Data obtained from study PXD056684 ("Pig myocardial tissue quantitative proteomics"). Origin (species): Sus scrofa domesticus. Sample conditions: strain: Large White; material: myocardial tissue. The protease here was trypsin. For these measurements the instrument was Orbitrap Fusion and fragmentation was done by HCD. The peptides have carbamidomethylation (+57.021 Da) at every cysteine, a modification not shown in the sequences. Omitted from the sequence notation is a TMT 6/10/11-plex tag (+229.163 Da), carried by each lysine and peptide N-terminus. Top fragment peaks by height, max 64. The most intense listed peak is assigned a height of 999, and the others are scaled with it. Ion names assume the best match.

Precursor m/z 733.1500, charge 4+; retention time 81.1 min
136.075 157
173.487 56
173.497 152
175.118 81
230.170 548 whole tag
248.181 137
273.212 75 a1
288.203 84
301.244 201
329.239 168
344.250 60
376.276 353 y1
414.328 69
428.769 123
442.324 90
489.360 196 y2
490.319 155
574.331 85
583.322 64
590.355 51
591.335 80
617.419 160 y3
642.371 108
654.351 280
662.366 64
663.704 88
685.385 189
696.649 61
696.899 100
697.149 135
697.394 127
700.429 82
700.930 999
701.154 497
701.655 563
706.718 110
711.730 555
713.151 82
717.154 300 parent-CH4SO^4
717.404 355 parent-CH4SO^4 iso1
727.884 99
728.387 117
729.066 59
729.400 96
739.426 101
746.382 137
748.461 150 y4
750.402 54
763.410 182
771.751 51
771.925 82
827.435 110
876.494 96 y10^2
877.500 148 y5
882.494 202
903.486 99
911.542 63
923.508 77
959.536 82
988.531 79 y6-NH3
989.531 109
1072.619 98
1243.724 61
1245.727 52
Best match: AM(ox)KDEEKM(ox)EIQEMQLK
P(correct): 0.45
Other possibilities: AM(ox)KDEEKM(ox)ELQEMQLK 0.45
The sequence fits with Ile and with Leu.